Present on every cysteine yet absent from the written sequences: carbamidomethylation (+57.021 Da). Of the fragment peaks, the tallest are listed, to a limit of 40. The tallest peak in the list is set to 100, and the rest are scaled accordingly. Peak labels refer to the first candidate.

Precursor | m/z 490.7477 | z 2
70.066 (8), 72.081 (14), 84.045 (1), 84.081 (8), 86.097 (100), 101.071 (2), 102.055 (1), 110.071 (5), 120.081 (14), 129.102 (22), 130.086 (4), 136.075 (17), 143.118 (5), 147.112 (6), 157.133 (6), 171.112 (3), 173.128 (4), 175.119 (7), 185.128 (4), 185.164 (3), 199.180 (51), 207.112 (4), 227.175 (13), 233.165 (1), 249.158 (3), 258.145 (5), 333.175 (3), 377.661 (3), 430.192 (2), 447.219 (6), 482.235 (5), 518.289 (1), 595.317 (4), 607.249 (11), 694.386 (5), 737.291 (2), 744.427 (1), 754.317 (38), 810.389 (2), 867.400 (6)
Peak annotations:
mz,ion
84.045,immonium E-18
84.081,immonium K-17
86.097,immonium L/I
102.055,immonium E
120.081,immonium F
129.102,y1-18
130.086,y1-17
147.112,y1
199.180,a2
227.175,b2
258.145,y2-18
333.175,y3
377.661,y6^2
430.192,y4-17
447.219,y4
482.235,prec-17^2
607.249,y5
737.291,y6-17
754.317,y6
867.400,y7
ID: LLFCNGEK
Certainty: secure, 99%
PTMs: only the fixed ones | Precursor error: +1.2 ppm | Matched intensity: 75% | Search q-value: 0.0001 | Neutral mass: 979.481 Da

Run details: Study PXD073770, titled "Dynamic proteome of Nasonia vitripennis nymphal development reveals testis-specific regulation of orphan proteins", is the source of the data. The biological source of the sample is Nasonia vitripennis. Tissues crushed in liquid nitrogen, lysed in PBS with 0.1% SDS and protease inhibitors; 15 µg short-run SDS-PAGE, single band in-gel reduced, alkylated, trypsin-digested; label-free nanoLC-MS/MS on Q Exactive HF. Cleaved with trypsin. The peptides were measured on Q Exactive HF.